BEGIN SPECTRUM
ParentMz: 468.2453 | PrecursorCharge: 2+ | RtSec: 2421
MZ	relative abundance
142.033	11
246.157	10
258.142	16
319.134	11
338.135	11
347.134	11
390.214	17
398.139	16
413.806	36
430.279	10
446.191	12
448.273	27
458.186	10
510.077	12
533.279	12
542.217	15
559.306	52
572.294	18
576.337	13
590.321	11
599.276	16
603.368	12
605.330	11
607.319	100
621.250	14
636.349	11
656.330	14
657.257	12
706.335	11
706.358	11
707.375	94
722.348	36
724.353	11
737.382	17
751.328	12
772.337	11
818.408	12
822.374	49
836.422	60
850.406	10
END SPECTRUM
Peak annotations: 448.273 y4 | 576.337 y5 +Q | 707.375 y6 +M | 836.422 y7 +E | 559.306 y5-NH3 | 818.408 y7-H2O
Assignment: VEMQSLTK (very strong)
Mods: none
Elemental formula: C39H70N10O14S
Precursor error: -3.5 ppm
Protein match: Uncharacterized mitochondrial carrier C83.13 (SPBC83.13, P78763)
Species: Schizosaccharomyces pombe
Observed mass: 934.476 Da

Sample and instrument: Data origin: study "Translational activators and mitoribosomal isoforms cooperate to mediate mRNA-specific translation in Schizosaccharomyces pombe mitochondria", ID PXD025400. Sample: Schizosaccharomyces pombe 927. Anti-cMyc immunoprecipitation from mitochondria (Mg2+), short SDS-PAGE migration, Coomassie staining, in-gel trypsin digestion; nanoElute C18 Aurora column 100 min gradient, timsTOF Pro PASEF DDA, m/z 100-1700. The sample: material: mitochondria; extract: anti-cMyc immunoprecipitate. Peptides were generated by digestion with trypsin. Instrument of acquisition: timsTOF Pro.